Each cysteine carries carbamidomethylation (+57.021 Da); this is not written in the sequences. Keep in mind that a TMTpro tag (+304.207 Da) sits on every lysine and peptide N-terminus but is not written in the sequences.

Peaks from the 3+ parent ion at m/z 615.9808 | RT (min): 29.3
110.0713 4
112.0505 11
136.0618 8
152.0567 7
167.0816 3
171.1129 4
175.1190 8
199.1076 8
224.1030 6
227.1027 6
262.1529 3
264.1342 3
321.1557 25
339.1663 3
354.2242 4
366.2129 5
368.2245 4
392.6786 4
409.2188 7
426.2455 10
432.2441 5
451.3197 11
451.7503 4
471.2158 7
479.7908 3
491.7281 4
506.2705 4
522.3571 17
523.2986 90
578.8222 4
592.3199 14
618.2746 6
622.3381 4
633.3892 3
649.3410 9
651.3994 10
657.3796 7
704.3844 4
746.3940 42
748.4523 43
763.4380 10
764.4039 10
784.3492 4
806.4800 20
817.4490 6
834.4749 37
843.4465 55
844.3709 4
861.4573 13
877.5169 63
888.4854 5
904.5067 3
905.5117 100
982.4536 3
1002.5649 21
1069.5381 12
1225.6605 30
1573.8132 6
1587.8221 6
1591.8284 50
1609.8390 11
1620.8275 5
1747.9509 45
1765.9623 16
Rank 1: RGSSAAAPPGS(ph)PPPGR
Match probability: 99%
Elemental formula: C69[13C]7H126N23[15N]2O26P
Error: -0.7 ppm
Bond coverage: 8 of 15
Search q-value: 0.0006
Protein: Serine/threonine-protein kinase 32C (Stk32c, D4A3D9)
Organism: Rattus norvegicus
Observed mass: 1844.921 Da
Stretches of unproven order: R1-A5, P9-G10, P13-G15
Peak annotations:
175.12 y1
262.15 y5++
409.22 y4-NH3
426.25 y4
471.22 y9++
506.27 y5-NH3
523.30 y5
578.82 b10++
592.32 y6-H3PO4
649.34 y7-H3PO4
746.39 y8-H3PO4
763.44 b5
806.48 a6
817.45 b6-NH3
834.47 b6
843.45 y9-H3PO4
844.37 y8
877.52 a7
888.49 b7-NH3
905.51 b7
1002.56 b8
1225.66 b11-H3PO4

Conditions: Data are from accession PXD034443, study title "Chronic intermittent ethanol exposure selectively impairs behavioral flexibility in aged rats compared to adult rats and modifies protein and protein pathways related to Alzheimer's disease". Source organism: Rattus norvegicus. The enzyme used for digestion was trypsin. Mass spectrometer used: Q Exactive HF.